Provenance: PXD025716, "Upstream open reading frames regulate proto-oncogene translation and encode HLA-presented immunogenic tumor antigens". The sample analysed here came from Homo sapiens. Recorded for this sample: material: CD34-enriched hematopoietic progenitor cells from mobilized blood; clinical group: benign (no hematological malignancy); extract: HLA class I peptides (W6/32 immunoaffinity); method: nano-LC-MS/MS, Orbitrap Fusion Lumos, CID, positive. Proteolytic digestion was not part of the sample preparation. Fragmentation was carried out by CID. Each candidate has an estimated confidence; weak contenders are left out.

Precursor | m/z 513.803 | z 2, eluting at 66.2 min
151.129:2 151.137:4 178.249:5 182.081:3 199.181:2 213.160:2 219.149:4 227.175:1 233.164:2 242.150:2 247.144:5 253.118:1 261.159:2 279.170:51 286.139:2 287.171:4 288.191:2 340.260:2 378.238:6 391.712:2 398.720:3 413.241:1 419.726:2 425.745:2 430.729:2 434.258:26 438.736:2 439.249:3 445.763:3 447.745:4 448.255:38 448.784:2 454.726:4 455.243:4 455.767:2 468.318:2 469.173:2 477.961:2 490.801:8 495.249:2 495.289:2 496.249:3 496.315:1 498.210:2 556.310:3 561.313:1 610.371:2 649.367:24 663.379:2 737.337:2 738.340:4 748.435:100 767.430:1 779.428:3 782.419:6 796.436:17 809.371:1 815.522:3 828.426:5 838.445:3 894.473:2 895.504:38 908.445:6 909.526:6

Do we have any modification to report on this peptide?
The answer is no.

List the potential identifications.
ILHDAVVFL, 99%

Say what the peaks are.
a2 199.181
internal-VF-28 219.149
b2 227.175
internal-VF 247.144
y2-18 261.159
y2 279.170
internal-DAV 286.139
y3 378.238
y7-18^2 391.712
b8-18^2 439.249
b8^2 448.255
b6 649.367
b7 748.435
y7-18 782.419
b8 895.504

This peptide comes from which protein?
Histone-lysine N-methyltransferase 2A (KMT2A, Q03164), residues 3722 to 3730.

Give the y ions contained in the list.
y2 and y3.

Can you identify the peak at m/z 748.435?
The peak at m/z 748.435 is b7: the first 7 residues (ILHDAVV), charge 1+.

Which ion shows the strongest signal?
That peak, m/z 748.435, is b7: the first 7 residues (ILHDAVV), charge 1+.